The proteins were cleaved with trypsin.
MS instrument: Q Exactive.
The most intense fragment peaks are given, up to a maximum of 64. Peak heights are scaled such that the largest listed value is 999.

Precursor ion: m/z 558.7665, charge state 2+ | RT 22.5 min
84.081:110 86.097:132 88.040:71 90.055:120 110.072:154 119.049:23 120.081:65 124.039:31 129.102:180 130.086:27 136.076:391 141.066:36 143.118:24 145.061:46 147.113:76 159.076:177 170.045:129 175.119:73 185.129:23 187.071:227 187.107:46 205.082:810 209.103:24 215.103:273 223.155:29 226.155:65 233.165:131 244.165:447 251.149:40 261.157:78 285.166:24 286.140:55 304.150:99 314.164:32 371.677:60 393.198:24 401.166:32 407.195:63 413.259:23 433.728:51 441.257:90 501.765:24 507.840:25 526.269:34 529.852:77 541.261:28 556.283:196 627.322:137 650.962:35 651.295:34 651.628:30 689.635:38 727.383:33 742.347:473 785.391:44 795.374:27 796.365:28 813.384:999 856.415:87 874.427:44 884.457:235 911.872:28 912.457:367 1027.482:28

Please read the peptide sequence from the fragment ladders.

The precursor has m/z 558.7665 and charge 2+, which gives a neutral mass of 1115.518 Da.

y series read C-terminus first; origin at water plus a proton (19.018):
y1 90.055: +71.037 = A
y2 205.082: +115.027 = D
y3 304.150: +99.068 = V
Delta (MH+ - last y): 812.38 = a gap of unknown composition

b series from the N-terminal end, starting value H+ (1.007):
b2 285.166: +284.159 = a gap, perhaps Q + R
b? 441.257: +156.091 = a gap, perhaps R, or G + V
b? 556.283: +115.026 = D
b? 627.322: +71.039 = A
b? 742.347: +115.025 = D
b? 813.384: +71.037 = A
b? 912.457: +99.073 = V
b? 1027.482: +115.025 = D
What remains between the final b ion and the whole peptide (MH+, less water)? 71.03 = A

These steps get as far as <gap 284.159><gap 156.091>DADAVDA, leaving the gaps open.

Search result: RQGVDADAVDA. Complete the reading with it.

- RQ: calculated 284.160, observed 284.159
- GV: calculated 156.090, observed 156.091
Total: 1115.521 Da calculated, 1115.518 Da from the precursor.

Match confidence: 0.99
Fragment ions:
88.040  Imm-D
90.055  y1
187.071  y2-H2O
187.107  int VD-CO
205.082  y2
215.103  int VD
285.166  b2
286.140  y3-H2O
304.150  y3
314.164  b6++
371.677  b7++
401.166  int VDAD
407.195  b8++
413.259  a4
441.257  b4
556.283  b5
627.322  b6
742.347  b7
785.391  a8
795.374  b8-H2O
796.365  b8-NH3
813.384  b8
884.457  a9
912.457  b9
1027.482  b10